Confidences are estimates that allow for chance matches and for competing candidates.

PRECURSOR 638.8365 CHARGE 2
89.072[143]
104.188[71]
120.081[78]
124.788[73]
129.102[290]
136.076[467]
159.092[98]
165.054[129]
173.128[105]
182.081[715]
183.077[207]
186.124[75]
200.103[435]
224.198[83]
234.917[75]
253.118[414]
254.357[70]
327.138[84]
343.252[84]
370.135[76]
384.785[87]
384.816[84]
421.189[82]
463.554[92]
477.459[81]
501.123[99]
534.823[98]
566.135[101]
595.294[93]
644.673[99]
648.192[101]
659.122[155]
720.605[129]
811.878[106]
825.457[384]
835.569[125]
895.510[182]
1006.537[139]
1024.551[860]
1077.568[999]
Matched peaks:
182.081 → y1
253.118 → y2
1006.537 → y8
1077.568 → y9
200.103 → b2
895.510 → b8
1024.551 → b9
183.077 → b2-NH3
136.076 → imm(Y)
Candidate sequences:
1. AQAQLRNLEAY, probability 99%
Mods: none; Intensity explained: 56%; Protein match: Suppressor of SWI4 1 homolog (PPAN, Q9NQ55); Residues: 15-25; Organism: Homo sapiens; Measured neutral mass: 1275.658 Da; Residues whose order the peaks leave open: A1-Q2, Q4-L8

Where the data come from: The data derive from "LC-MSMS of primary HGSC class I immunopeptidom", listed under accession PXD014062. The sample originates from Homo sapiens. Survey of the MHC class I immunopeptidome of primary high-grade serous ovarian cancer tumors to find tumor-specific antigens, including those from non-exonic and aberrantly expressed sequences. Each tumor was analysed separately, with some tumors injected twice; there are no treatment or control groups. Experimental condition: material: ovarian tumor tissue; clinical group: high-grade serous ovarian carcinoma; extract: MHC class I immunoprecipitated peptides (W6/32). No protease digestion was performed before the peptides were measured. Spectra were acquired on Q Exactive HF.